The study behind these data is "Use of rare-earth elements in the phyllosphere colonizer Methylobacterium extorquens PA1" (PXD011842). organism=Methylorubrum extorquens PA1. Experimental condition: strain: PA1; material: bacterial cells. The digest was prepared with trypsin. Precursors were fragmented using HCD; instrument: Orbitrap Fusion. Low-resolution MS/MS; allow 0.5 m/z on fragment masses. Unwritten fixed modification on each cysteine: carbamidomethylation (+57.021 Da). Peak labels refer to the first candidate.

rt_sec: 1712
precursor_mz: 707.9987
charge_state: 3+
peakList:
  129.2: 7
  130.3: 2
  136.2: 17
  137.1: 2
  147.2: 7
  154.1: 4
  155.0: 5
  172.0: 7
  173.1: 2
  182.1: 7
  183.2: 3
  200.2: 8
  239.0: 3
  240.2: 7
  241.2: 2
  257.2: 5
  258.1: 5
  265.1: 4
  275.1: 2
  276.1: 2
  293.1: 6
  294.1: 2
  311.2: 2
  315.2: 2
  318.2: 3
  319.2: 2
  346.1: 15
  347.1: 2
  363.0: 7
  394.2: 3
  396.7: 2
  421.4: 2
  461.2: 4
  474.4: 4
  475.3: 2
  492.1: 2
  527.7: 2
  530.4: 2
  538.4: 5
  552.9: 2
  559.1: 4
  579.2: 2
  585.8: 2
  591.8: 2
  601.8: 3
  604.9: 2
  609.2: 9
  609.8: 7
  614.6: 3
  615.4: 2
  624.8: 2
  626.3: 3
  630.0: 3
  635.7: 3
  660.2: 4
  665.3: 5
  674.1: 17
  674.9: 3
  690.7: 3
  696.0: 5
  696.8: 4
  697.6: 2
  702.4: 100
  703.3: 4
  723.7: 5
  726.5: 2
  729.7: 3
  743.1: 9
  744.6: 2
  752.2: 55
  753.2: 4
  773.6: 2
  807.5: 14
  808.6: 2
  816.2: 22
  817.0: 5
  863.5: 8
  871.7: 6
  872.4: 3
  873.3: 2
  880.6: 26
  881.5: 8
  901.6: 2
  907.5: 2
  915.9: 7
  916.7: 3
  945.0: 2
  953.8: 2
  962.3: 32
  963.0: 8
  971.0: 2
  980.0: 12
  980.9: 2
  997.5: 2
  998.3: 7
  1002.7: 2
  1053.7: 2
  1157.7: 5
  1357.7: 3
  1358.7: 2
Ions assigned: y1 147.2 | y2 275.1 | y3 346.1 | y4 461.2 | y11^2+ 609.2 | y12^2+ 674.1 | y14^2+ 752.2 | y15^2+ 816.2 | y16^2+ 880.6 | y17^2+ 962.3 | y18^2+ 997.5 | b2 200.2 | b4 492.1 | y2-18 257.2 | y2-17 258.1 | y14-18^2+ 743.1 | b6-17 660.2 | precursor-18^3+ 702.4 | immonium Y 136.2
Best hit: QAYEQGVETARENANDAQK - confident, 99%
PTMs: none | Formula: C86H136N28O35 | Precursor mass error: +0.9 ppm | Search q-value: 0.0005 | Taxon: Methylorubrum extorquens